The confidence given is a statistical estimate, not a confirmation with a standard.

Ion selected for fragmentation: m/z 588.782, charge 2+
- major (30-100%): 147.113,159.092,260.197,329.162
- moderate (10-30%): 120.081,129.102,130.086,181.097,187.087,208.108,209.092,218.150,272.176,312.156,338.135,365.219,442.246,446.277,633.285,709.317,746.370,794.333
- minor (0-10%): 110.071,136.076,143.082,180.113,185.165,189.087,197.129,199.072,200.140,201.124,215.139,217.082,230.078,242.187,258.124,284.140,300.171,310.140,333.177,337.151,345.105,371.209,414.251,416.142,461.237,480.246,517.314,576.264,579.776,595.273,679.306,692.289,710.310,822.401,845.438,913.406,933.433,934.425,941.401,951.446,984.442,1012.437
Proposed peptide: QPELNDDFAK
Confidence: 99%
Chemical formula: C51H77N13O19
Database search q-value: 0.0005
Protein: Trigger factor (tig, Q8R5Z2)
Measured neutral mass: 1175.549 Da
Residues the ladder does not order: Q1-P2
Fragment annotation:
- y1 +K, 147.113
- y2 +A, 218.150
- y3 +F, 365.219
- y4 +D, 480.246
- y5 +D, 595.273
- y6 +N, 709.317
- y7 +L, 822.401
- y8 +E, 951.446
- y1-H2O, 129.102
- y1-NH3, 130.086
- y2-H2O, 200.140
- y2-NH3, 201.124
- y6-NH3, 692.289
- y8-H2O, 933.433
- y8-NH3, 934.425
- b2-H2O, 208.108
- b2-NH3, 209.092
- b3-H2O, 337.151
- b3-NH3, 338.135
- b6-H2O, 679.306
- b7-H2O, 794.333
- b8-H2O, 941.401
- b9-H2O, 1012.437
- prec-H2O++, 579.776
- internal-NDD, 345.105
- imm. F, 120.081

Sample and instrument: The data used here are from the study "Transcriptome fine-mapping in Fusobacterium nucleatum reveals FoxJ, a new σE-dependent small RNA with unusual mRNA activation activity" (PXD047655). The sample was taken from Fusobacterium nucleatum subsp. nucleatum ATCC 23726. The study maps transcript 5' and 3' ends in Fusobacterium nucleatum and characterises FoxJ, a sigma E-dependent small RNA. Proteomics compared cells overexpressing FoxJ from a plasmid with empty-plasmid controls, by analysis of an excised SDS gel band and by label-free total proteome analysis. Conditions of this sample: strain: ATCC 23726; material: cells; genome: NZ_CP028109.1. Digestion enzyme: trypsin. Acquisition details: instrument Orbitrap Fusion, fragmentation HCD.